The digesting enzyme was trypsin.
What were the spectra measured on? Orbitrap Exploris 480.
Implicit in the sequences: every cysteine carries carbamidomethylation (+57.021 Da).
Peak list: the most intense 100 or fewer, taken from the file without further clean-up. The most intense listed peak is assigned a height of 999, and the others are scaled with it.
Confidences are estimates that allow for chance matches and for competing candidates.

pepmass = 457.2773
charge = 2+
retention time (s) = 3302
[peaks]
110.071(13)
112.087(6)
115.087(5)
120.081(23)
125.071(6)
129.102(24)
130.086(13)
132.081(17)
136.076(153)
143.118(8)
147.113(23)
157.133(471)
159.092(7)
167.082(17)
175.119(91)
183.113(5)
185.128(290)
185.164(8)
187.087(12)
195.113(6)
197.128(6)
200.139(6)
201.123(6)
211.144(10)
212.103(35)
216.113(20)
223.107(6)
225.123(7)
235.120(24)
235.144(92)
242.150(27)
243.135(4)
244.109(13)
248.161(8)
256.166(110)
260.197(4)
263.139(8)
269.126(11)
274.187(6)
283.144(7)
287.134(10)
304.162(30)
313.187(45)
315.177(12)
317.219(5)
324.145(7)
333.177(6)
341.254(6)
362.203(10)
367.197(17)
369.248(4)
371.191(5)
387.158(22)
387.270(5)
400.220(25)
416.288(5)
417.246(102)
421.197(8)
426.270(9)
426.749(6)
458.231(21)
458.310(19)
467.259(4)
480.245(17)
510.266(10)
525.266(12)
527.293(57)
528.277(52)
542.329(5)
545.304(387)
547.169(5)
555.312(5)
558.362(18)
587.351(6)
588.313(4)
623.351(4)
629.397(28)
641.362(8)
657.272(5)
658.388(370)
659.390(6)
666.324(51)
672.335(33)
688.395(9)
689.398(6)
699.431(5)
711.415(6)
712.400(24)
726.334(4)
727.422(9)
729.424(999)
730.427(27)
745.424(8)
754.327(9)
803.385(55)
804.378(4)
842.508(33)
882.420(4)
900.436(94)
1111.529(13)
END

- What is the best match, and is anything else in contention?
  ALAIQLER
P(correct): 99%

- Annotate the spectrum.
  729.424 [y6+], 157.133 [a2+], 545.304 [y4+], 658.388 [y5+], 185.128 [b2+], 256.166 [b3+], 417.246 [y3+], 175.119 [y1+], 527.293 [y4-H2O+], 528.277 [y4-NH3+], 313.187 [internal-AIQ], 842.508 [y7+], 304.162 [y2+], 730.427 [y6+ iso1], 242.150 [internal-IQ], 400.220 [y3-NH3+], 712.400 [y6-NH3+], 287.134 [y2-NH3+], 426.270 [internal-LAIQ], 641.362 [y5-NH3+], 225.123 [internal-LE-H2O], 711.415 [y6-H2O+], 659.390 [y5+ iso1], 112.087 [immonium R-NH3], 341.254 [a4+], 371.191 [internal-QLE], 243.135 [internal-LE], 369.248 [b4+]